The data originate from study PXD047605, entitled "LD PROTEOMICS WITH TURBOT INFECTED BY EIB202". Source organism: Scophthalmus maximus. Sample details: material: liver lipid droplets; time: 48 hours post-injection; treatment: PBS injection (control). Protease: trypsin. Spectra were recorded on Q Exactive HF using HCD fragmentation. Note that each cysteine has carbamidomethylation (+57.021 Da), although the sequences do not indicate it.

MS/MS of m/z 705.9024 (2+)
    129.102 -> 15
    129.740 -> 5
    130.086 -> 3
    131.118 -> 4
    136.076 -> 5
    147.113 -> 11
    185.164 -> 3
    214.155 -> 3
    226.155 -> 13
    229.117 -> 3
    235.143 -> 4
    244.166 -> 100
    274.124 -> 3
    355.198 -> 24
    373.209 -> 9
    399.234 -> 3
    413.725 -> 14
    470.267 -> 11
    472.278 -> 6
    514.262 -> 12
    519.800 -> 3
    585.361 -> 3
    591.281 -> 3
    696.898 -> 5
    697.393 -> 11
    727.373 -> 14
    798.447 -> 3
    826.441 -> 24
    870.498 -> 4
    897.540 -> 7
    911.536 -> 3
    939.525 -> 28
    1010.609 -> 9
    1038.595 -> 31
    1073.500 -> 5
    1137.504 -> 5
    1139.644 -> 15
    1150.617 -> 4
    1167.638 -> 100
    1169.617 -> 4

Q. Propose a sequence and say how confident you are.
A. RIEDVNVLVEPK [near certain, 99%]

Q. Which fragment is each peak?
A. 147.113: y1, 244.166: y2, 373.209: y3, 472.278: y4, 585.361: y5, 897.540: y8, 399.234: b3, 514.262: b4, 727.373: b6, 826.441: b7, 413.725: b7++, 939.525: b8, 470.267: b8++, 1038.595: b9, 519.800: b9++, 1167.638: b10, 129.102: y1-H2O, 130.086: y1-NH3, 226.155: y2-H2O, 355.198: y3-H2O, 1150.617: b10-NH3, 798.447: a7, 911.536: a8, 1139.644: a10, 696.898: precursor-H2O++, 697.393: precursor-NH3++, 229.117: internal VE

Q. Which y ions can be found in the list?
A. y1, y2, y3, y4, y5 and y8.

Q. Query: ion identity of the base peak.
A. Ion: y2. m/z: 244.166. Corresponds to the last 2 residues (PK), charge 1+.

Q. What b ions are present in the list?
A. b3, b4, b6, b7, b8, b9 and b10.

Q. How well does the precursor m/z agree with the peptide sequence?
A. We calculate m/z 705.9012, so the error is +1.7 ppm.